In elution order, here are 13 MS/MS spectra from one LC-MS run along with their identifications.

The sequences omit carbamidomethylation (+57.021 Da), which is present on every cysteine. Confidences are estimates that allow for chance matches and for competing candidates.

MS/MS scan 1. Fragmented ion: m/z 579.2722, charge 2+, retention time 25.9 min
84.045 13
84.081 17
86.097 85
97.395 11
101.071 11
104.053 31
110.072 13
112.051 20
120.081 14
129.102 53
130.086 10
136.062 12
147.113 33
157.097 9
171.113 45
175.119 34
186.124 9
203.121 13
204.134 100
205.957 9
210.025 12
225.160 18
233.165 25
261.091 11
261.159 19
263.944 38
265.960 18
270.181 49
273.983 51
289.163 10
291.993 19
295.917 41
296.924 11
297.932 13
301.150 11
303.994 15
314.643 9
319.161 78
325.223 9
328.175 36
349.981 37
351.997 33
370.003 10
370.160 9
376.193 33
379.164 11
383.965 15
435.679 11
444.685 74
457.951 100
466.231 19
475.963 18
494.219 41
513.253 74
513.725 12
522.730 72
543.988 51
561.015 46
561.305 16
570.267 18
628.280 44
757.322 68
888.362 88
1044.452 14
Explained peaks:
84.045  E-H2O immonium
86.097  L/I immonium
104.053  M immonium
110.072  H immonium
129.102  int GV-CO
157.097  int GV
171.113  b2
175.119  y1
261.091  int ME
270.181  b3
289.163  y2
314.643  y5²⁺
370.160  y6-H2O²⁺
376.193  y3
379.164  y6²⁺
435.679  y7-H2O²⁺
444.685  y7²⁺
494.219  y8²⁺
513.253  y4
513.725  y9-H2O²⁺
522.730  y9²⁺
570.267  p-H2O²⁺
628.280  y5
757.322  y6
888.362  y7
1044.452  y9
Peptide call: LGVMEDHSNR
Chance of being right: 99%
Mods: none | Mass error: +0.3 ppm | From protein: Histidine kinase/HSP90-like ATPase domain-containing protein (PLOB_00026159, A0ABN8NRC1) | Location: 571-580 | Protein's organism: Porites lobata | Observed mass: 1156.530 Da

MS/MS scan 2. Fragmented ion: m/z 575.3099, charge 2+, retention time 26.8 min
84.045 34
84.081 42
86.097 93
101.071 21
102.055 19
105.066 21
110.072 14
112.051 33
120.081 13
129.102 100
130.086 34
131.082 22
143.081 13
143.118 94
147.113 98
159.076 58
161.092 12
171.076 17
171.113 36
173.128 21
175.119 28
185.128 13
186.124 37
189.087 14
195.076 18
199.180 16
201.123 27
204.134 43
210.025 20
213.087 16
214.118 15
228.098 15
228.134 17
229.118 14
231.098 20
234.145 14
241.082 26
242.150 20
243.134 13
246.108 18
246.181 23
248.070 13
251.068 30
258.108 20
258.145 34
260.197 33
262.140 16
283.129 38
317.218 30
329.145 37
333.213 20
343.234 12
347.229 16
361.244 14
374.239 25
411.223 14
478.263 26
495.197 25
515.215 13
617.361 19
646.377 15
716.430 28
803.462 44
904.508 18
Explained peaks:
84.045  Q-NH3 immonium
84.081  K-NH3 immonium
86.097  L/I immonium
101.071  Q immonium
129.102  y1-H2O
130.086  y1-NH3
131.082  a2
147.113  y1
159.076  b2
228.098  b3-H2O
246.108  b3
260.197  y2
329.145  b4-H2O
343.234  y3-H2O
361.244  y3
617.361  y5
716.430  y6
803.462  y7
904.508  y8
Peptide call: TGSTSVQQTLK
Chance of being right: 99%
Mods: none | Mass error: +1.3 ppm | From protein: Peptidase S1 domain-containing protein (PLOB_00046038, A0ABN8PQW8) | Location: 76-86 | Protein's organism: Porites lobata | Observed mass: 1148.605 Da

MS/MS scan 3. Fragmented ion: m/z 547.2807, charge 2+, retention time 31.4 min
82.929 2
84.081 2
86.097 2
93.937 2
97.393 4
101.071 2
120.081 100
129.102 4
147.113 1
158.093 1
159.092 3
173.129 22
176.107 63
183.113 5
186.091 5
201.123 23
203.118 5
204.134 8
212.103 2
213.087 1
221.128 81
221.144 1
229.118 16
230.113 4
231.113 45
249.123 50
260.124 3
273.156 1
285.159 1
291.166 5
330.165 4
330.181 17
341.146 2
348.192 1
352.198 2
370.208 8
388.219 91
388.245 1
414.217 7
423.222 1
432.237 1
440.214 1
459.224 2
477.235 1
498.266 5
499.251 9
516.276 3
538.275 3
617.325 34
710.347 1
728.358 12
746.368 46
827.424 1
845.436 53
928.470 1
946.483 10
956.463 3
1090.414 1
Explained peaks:
84.081  K-NH3 immonium
101.071  Q immonium
120.081  F immonium
129.102  y1-H2O
147.113  y1
173.129  int TV-CO
183.113  int TV-H2O
201.123  int TV
204.134  y2
212.103  int TQ-H2O
221.128  a2
229.118  int VE
230.113  int TQ
231.113  b2-H2O
249.123  b2
273.156  y3-H2O
291.166  y3
330.165  int TVE
330.181  b3-H2O
348.192  b3
370.208  y4-H2O
388.219  y4
414.217  y8-H2O²⁺
423.222  y8²⁺
459.224  b4-H2O
477.235  b4
498.266  y5-H2O
499.251  y5-NH3
516.276  y5
538.275  p-H2O²⁺
617.325  y6
728.358  y7-H2O
746.368  y7
827.424  y8-H2O
845.436  y8
928.470  y9-H2O
946.483  y9
Peptide call: FTVETQPSGK
Chance of being right: 99%
Mods: none | Mass error: +1.6 ppm | From protein: Fascin-like domain-containing protein (PLOB_00005541, A0ABN8QFW9) | Location: 97-106 | Protein's organism: Porites lobata | Observed mass: 1092.547 Da

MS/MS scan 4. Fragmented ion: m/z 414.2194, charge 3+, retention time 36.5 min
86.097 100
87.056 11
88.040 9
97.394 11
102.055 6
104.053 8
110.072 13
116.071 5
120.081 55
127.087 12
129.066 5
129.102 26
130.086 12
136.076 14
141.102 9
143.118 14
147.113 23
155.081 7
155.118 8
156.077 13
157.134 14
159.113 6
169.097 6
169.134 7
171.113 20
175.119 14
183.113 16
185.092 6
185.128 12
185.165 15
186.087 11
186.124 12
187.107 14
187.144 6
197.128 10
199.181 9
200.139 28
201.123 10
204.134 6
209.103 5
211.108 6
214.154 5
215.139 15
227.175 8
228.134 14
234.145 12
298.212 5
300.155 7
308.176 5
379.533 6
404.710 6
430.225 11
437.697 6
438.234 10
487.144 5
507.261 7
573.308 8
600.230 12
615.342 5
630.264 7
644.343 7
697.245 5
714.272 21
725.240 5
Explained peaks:
86.097  L/I immonium
87.056  a1
110.072  H immonium
120.081  F immonium
129.102  y1-H2O
130.086  y1-NH3
147.113  y1
200.139  a2
211.108  b2-NH3
228.134  b2
234.145  y2
430.225  y8²⁺
438.234  y4
507.261  y10²⁺
Peptide call: NLGPHANVGFSK
Chance of being right: 90%
Mods: none | Mass error: +0.3 ppm | From protein: phenylalanine--tRNA ligase (PLOB_00012178, A0ABN8QZA1) | Location: 95-106 | Protein's organism: Porites lobata | Observed mass: 1239.636 Da

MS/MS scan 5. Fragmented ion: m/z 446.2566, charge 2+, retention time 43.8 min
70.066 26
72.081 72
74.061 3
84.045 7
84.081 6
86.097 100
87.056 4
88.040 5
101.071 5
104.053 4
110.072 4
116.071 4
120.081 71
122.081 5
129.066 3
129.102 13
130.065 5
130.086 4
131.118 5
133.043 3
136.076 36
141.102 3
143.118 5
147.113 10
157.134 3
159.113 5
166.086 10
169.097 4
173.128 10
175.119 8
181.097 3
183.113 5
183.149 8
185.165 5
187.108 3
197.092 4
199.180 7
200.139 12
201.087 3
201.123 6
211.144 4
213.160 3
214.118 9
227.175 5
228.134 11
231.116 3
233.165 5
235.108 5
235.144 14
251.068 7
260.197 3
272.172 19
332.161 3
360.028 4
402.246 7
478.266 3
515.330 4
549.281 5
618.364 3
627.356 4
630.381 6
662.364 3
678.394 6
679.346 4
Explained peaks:
72.081  V immonium
86.097  L/I immonium
87.056  N immonium
136.076  Y immonium
175.119  y1
197.092  b2-NH3
214.118  b2
402.246  y3
515.330  y4
678.394  y5
Peptide call: VNYLLNR
Chance of being right: 90%
Mods: none | Mass error: +1.4 ppm | From protein: PB1 domain-containing protein (PLOB_00045297, A0ABN8PR82) | Location: 136-142 | Protein's organism: Porites lobata | Observed mass: 890.499 Da

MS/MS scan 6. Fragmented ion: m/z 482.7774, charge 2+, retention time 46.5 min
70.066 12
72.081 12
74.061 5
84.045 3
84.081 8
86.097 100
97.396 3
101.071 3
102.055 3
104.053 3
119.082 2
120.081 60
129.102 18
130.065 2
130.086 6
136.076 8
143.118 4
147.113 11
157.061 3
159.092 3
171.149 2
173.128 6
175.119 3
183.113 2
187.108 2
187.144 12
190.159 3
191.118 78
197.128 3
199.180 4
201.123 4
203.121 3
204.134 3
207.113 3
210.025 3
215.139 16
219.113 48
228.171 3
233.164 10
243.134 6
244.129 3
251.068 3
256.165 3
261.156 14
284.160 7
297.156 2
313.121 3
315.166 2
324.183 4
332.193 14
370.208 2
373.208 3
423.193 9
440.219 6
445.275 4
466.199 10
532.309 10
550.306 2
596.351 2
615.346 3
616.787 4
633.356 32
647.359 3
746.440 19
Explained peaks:
74.061  T immonium
84.081  K-NH3 immonium
86.097  L/I immonium
120.081  F immonium
129.102  y1-H2O
130.086  y1-NH3
147.113  y1
173.128  int SI-CO
183.113  int SI-H2O
187.144  int IT-CO
191.118  a2
197.128  int IT-H2O
201.123  int SI
215.139  int IT
219.113  b2
244.129  y2-NH3
261.156  y2
315.166  y3-NH3
332.193  b3
373.208  int TSIA
445.275  y4
532.309  y5
615.346  b6-H2O
633.356  b6
746.440  y7
Peptide call: AFITSIANK
Chance of being right: 99%
Mods: none | Mass error: +1.4 ppm | From protein: Dihydropyrimidine dehydrogenase [NADP(+)] (PLOB_00007355, A0ABN8QN57) | Location: 97-105 | Protein's organism: Porites lobata | Observed mass: 963.540 Da

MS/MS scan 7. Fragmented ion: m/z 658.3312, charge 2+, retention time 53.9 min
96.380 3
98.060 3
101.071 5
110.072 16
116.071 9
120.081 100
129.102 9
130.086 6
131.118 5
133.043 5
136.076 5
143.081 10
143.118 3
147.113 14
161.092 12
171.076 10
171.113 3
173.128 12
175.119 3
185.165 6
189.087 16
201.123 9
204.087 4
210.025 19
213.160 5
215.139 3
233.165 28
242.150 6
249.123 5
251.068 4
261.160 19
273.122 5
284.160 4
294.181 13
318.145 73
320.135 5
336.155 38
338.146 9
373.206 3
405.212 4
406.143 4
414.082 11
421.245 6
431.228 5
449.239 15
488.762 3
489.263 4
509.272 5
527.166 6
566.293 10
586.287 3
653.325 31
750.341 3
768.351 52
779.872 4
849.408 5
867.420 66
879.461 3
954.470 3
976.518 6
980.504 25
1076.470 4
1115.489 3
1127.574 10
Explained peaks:
101.071  Q immonium
120.081  F immonium
129.102  y1-H2O
130.086  y1-NH3
147.113  y1
161.092  a2
171.076  b2-H2O
185.165  int LV-CO
189.087  b2
213.160  int LV
233.165  int FL-CO
249.123  int TF
261.160  int FL
294.181  y2
318.145  b3-H2O
336.155  b3
405.212  y3-NH3
421.245  a4
431.228  b4-H2O
449.239  b4
509.272  y4
566.293  y5
653.325  y6
750.341  y7-H2O
768.351  y7
849.408  y8-H2O
867.420  y8
980.504  y9
1127.574  y10
Peptide call: STFLVDSGSQFK
Chance of being right: 99%
Mods: none | Mass error: +1.7 ppm | From protein: Uncharacterized protein (PLOB_00004333, A0ABN8QF91) | Location: 432-443 | Protein's organism: Porites lobata | Observed mass: 1314.648 Da

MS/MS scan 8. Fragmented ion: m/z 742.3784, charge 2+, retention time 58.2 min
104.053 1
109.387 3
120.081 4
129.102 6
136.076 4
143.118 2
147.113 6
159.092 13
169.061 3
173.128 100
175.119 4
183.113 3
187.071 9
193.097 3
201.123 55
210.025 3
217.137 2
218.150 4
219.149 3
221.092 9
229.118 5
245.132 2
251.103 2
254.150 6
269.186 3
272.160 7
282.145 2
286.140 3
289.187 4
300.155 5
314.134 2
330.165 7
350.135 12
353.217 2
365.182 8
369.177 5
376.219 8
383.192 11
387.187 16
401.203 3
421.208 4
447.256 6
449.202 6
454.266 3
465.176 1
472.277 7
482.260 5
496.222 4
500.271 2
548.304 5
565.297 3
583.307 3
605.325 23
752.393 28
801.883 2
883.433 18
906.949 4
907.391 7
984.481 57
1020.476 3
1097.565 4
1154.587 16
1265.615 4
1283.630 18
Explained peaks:
104.053  M immonium
120.081  F immonium
129.102  y1-H2O
147.113  y1
169.061  int EG-H2O
173.128  a2
183.113  b2-H2O
187.071  int EG
201.123  b2
218.150  y2
229.118  int VE
272.160  y3-NH3
282.145  int EGI-H2O
286.140  int VEG
289.187  y3
300.155  int EGI
330.165  b3
369.177  b4-H2O
376.219  y4
387.187  b4
401.203  int EGIT
447.256  y5
472.277  a5
482.260  b5-H2O
500.271  b5
548.304  y6
583.307  b6-H2O
605.325  y7
752.393  y8
883.433  y9
984.481  y10
1097.565  y11
1154.587  y12
1265.615  y13-H2O
1283.630  y13
Peptide call: TVEGITMFGTASAAK
Chance of being right: 99%
Mods: none | Mass error: +2.3 ppm | From protein: Enoyl reductase (ER) domain-containing protein (PLOB_00011468, A0ABN8QZ56) | Location: 200-214 | Protein's organism: Porites lobata | Observed mass: 1482.742 Da

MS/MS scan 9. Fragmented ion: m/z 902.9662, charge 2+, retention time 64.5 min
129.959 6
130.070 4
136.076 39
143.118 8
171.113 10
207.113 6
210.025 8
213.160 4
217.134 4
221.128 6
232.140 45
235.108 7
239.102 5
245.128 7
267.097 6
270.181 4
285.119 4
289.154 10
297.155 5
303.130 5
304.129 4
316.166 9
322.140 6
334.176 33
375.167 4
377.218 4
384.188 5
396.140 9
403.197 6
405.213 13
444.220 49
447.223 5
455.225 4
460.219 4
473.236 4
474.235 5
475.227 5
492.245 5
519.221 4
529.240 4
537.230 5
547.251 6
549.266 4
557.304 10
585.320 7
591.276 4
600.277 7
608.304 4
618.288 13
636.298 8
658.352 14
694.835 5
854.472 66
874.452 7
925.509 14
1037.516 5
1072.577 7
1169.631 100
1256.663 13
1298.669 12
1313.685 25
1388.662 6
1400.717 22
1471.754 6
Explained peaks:
136.076  Y immonium
143.118  a2
171.113  b2
207.113  int YA-CO
217.134  int PF-CO
232.140  y2
235.108  int YA
245.128  int PF
303.130  int ASGS
304.129  int YAS-H2O
316.166  b3-H2O
322.140  int YAS
334.176  b3
377.218  a4
403.197  int SPFA
405.213  b4
444.220  y4
474.235  b5-H2O
492.245  b5
549.266  b6
557.304  y5
585.320  y11²⁺
608.304  a7
618.288  b7-H2O
636.298  b7
658.352  y6
854.472  y8
925.509  y9
1072.577  y10
1169.631  y11
1256.663  y12
1313.685  y13
1400.717  y14
1471.754  y15
Peptide call: AVYASGSPFAPVTLPDGR
Chance of being right: 99%
Mods: none | Mass error: +1.3 ppm | From protein: Malic enzyme (PLOB_00049189, A0ABN8Q0Q1) | Location: 469-486 | Protein's organism: Porites lobata | Observed mass: 1803.918 Da

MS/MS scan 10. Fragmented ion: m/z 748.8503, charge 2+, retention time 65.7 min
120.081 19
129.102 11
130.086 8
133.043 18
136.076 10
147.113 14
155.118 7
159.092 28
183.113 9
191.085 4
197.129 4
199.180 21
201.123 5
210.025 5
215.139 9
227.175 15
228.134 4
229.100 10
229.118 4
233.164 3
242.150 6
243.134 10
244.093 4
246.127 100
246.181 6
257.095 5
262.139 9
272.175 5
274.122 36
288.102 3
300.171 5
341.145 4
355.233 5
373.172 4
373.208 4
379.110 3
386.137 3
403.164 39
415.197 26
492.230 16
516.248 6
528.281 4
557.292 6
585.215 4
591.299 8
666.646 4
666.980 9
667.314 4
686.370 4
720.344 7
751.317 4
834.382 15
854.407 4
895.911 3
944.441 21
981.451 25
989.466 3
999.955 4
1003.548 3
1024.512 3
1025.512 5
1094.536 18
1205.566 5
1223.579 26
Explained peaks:
120.081  F immonium
129.102  y1-H2O
130.086  y1-NH3
133.043  a1
147.113  y1
183.113  int VT-H2O
201.123  int VT
215.139  int LE-CO
229.118  int EV
243.134  int LE
244.093  int NE
246.127  a2
262.139  y2
274.122  b2
373.172  y3-H2O
403.164  b3
492.230  y4
516.248  b4
591.299  y5
720.344  y6
834.382  y7
981.451  y8
1094.536  y9
1205.566  y10-H2O
1223.579  y10
Peptide call: CLELFNEVTEDK
Chance of being right: 99%
Mods: only the fixed ones | Mass error: -0.3 ppm | From protein: Histidine kinase/HSP90-like ATPase domain-containing protein (PLOB_00038999, A0ABN8P878) | Location: 412-423 | Protein's organism: Porites lobata | Observed mass: 1495.686 Da

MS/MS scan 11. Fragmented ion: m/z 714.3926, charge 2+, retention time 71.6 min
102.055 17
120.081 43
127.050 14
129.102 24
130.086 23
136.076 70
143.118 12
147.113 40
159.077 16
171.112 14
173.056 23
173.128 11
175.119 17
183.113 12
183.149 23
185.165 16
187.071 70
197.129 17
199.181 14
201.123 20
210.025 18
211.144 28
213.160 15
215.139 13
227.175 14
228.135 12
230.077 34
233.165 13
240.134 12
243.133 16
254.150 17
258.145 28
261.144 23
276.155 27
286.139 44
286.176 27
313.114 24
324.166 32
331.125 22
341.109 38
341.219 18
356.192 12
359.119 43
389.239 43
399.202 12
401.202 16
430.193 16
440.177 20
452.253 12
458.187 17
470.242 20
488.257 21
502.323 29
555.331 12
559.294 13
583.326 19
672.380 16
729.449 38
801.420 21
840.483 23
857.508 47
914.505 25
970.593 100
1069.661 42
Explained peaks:
102.055  E immonium
129.102  y1-H2O
130.086  y1-NH3
147.113  y1
173.056  b2
230.077  b3
258.145  y2-H2O
276.155  y2
286.139  int GEV
331.125  a4
341.109  b4-H2O
341.219  int VLQ
356.192  int LQN
359.119  b4
389.239  y3
430.193  a5
440.177  b5-H2O
458.187  b5
502.323  y4
729.449  y6
840.483  y7-NH3
857.508  y7
970.593  y8
1069.661  y9
Peptide call: GDGEVLQNLLLEK
Chance of being right: 99%
Mods: none | Mass error: +2.7 ppm | From protein: Choline/carnitine acyltransferase domain-containing protein (PLOB_00047834, A0ABN8N2P5) | Location: 118-130 | Protein's organism: Porites lobata | Observed mass: 1426.771 Da

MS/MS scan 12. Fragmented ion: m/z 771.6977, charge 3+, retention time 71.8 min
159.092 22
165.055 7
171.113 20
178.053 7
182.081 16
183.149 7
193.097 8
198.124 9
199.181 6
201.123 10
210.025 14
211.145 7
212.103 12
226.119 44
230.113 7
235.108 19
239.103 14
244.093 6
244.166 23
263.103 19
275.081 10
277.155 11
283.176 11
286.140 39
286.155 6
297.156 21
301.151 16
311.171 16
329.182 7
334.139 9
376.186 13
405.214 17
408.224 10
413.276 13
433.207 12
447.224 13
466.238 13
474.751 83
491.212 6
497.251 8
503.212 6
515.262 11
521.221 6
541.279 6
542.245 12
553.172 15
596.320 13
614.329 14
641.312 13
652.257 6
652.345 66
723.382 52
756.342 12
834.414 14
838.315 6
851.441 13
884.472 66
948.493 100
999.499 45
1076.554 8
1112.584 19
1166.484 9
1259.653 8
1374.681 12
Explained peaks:
159.092  W immonium
198.124  int PQ-CO
201.123  int TV
212.103  b3-H2O
226.119  int PQ
230.113  b3
244.093  int DAG
275.081  int NC
277.155  y2-NH3
286.155  int VW
297.156  int APQ
311.171  b4-H2O
329.182  b4
408.224  y4
466.238  y9-NH3²⁺
474.751  y9²⁺
497.251  b5-H2O
515.262  b5
541.279  int PQAPF
553.172  int NCYD
596.320  b6-H2O
614.329  b6
652.345  y6
723.382  y7
834.414  y8-NH3
851.441  y8
948.493  y9
1076.554  y11
1166.484  b10
Peptide call: AGTVWVNCYDAGAPQAPFGGFK
Chance of being right: 99%
Mods: only the fixed ones | Mass error: +1.2 ppm | From protein: Aldehyde dehydrogenase domain-containing protein (PLOB_00003961, A0ABN8Q9A4) | Location: 429-450 | Protein's organism: Porites lobata | Observed mass: 2312.071 Da

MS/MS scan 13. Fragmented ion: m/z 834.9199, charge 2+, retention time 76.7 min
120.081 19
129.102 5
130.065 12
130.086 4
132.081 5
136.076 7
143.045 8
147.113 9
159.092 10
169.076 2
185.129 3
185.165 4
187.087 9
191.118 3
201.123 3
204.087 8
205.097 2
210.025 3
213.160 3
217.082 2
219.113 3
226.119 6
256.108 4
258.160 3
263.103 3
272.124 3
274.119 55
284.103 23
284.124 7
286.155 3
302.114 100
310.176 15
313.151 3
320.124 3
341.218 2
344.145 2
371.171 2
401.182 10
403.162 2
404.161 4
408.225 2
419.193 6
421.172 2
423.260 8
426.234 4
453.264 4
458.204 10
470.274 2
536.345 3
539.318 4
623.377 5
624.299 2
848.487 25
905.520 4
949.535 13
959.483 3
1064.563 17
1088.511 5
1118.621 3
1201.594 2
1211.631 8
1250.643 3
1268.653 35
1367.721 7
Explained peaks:
120.081  F immonium
129.102  y1-H2O
130.086  y1-NH3
136.076  Y immonium
147.113  y1
159.092  W immonium
201.123  int SL
205.097  int GF
217.082  int DT
226.119  int PQ
258.160  int WV-CO
263.103  int FD
274.119  a2
284.103  b2-H2O
286.155  int WV
302.114  b2
310.176  y2
313.151  int PQS
320.124  int GFD
401.182  b3
419.193  int VGFD
421.172  int GFDT
423.260  y3
426.234  int PQSL
458.204  b4
536.345  y4
539.318  int PQSLI
623.377  y5
848.487  y7
949.535  y8
1064.563  y9
1211.631  y10
1250.643  y11-H2O
1268.653  y11
1367.721  y12
Peptide call: DWVGFDTPQSLIYK
Chance of being right: 99%
Mods: none | Mass error: +3.4 ppm | From protein: GH18 domain-containing protein (PLOB_00008821, A0ABN8QN64) | Location: 339-352 | Protein's organism: Porites lobata | Observed mass: 1667.825 Da

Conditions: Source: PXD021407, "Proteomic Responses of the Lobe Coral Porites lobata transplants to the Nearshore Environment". This sample is of Porites lobata origin. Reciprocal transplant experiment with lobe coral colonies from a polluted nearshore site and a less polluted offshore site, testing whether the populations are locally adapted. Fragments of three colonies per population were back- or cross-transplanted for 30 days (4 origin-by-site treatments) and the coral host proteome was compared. Coral host S9 fraction in 6 M urea, centrifuged to remove zooxanthellae; reduced, alkylated, trypsin-digested; nanoLC C18 (5-35% acetonitrile, 90 min) on Q Exactive, top-20 DDA, triplicate injections, QC every 5th injection. Sample details: material: coral fragment; extract: host S9 post-mitochondrial protein fraction, tryptic digest. The proteins underwent trypsin digestion. The measurements used Q Exactive as the mass spectrometer and HCD for fragmentation.